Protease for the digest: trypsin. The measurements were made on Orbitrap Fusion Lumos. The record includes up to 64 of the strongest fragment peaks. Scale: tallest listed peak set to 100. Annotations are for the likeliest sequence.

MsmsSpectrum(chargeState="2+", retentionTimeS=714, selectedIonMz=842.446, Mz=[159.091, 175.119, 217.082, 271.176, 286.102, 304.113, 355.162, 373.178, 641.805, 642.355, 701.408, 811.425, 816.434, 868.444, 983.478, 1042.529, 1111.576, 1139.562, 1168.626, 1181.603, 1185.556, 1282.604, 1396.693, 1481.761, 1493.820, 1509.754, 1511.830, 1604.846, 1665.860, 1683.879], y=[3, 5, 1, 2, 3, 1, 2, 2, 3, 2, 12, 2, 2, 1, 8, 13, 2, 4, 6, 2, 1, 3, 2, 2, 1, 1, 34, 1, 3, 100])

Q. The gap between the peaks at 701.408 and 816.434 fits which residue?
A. The spacing of 115.026 matches aspartate (D), whose residue mass is 115.027.

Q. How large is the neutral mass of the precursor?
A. 1682.877 Da, obtained as 2 × (m/z − 1.00728).

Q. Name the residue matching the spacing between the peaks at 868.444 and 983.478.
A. The distance between the peaks is 115.034, which fits the residue mass of aspartate (D), 115.027.

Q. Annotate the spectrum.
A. 159.091 = imm(W), 175.119 = y1, 271.176 = y2-NH3, 355.162 = b4-H2O, 642.355 = b6, 701.408 = y6, 816.434 = y7, 868.444 = b8, 983.478 = b9, 1042.529 = y9, 1111.576 = a11, 1139.562 = b11, 1181.603 = y10-NH3, 1396.693 = b13, 1493.820 = y13-H2O, 1509.754 = b14, 1511.830 = y13, 1683.879 = prec

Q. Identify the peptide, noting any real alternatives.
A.
1. GDLSLRPEDGVWALR (prob. 99%)

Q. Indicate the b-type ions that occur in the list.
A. b6, b8, b9, b11, b13 and b14.

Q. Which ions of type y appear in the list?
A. y1, y6, y7, y9 and y13.

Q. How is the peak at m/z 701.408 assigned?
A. At m/z 701.408: y6, corresponding to the last 6 residues (GVWALR), charge 1+.